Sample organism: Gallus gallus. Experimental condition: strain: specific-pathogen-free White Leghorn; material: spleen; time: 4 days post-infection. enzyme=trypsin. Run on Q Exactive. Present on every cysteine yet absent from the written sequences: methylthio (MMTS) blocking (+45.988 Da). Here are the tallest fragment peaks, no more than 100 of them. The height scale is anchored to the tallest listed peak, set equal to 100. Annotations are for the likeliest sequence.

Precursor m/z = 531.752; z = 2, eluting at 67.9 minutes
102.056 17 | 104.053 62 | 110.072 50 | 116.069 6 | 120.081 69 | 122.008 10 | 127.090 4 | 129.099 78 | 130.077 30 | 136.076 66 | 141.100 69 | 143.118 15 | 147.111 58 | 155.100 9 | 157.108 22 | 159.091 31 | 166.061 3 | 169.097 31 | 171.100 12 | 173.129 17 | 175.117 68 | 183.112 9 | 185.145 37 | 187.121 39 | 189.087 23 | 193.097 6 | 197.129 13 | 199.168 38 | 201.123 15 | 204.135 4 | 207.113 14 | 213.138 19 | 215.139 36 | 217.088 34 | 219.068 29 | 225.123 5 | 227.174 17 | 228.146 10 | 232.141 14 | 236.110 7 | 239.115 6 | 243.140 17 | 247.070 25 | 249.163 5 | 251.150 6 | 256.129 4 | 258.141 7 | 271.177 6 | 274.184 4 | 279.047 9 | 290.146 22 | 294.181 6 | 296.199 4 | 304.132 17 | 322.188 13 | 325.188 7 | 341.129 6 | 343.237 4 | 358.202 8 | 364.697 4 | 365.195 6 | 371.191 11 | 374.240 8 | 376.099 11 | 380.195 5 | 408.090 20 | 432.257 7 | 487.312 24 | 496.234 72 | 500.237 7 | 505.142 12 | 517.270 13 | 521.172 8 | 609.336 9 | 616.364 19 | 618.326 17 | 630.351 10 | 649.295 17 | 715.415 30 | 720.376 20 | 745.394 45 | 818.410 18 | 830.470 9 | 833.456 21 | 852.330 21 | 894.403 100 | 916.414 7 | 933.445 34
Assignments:
  147.111 y_1 +K
  374.240 y_3 +QV
  616.364 y_5 +EL
  745.394 y_6 +E
  894.403 y_7 +C
  496.234 y_8^2+ +P
  169.097 b_2 +AP
  364.697 y_6-17^2+
  141.100 a_2
  371.191 internal-ELQ
  376.099 internal-PCE
  408.090 internal-CEE
  500.237 internal-EELQ
  505.142 internal-PCEE
  521.172 internal-CEEL
  102.056 imm(E)
Likeliest peptide: APCEELQVK
Confidence: near certain, 99%
Modifications: only the fixed ones; Bond coverage: 6 of 8; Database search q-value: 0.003; Protein: Filamin (Q90WF1); Protein's organism: Gallus gallus; Residues the ladder does not order: E5-L6, Q7-V8